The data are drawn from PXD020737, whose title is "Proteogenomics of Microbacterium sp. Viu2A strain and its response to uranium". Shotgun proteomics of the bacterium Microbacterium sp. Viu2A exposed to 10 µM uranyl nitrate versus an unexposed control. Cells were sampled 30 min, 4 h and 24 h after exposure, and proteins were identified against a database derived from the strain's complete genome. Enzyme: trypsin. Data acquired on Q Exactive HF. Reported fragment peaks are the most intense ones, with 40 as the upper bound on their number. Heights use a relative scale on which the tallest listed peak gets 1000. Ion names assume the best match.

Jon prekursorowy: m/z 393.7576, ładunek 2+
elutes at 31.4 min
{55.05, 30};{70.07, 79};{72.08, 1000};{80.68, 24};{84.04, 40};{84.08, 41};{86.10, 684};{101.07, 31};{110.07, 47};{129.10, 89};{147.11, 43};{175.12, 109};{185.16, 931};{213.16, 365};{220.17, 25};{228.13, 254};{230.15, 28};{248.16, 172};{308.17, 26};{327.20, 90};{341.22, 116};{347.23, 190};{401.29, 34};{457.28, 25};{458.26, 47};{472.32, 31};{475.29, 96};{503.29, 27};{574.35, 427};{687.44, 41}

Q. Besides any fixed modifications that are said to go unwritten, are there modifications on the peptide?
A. No, there is none to report.

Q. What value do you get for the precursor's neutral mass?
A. 785.501 Da, calculated as (m/z − 1.00728) × 2.

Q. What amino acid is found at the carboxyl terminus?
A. Lysine [K].

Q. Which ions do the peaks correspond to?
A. {"y(1) +K": 147.11, "y(2) +T": 248.16, "y(3) +V": 347.23, "y(4) +Q": 475.29, "y(5) +V": 574.35, "y(6) +L": 687.44, "b(2) +VL": 213.16, "y(1)-H2O": 129.10, "y(2)-H2O": 230.15, "y(4)-H2O": 457.28, "y(4)-NH3": 458.26, "a(2)": 185.16, "int(VQ)": 228.13, "int(VQV)": 327.20, "int(LVQ)": 341.22, "immonium V": 72.08, "immonium Q-NH3": 84.04, "immonium K-NH3": 84.08, "immonium L/I": 86.10, "immonium Q": 101.07}

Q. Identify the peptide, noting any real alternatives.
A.
  VLVQVTK (secure)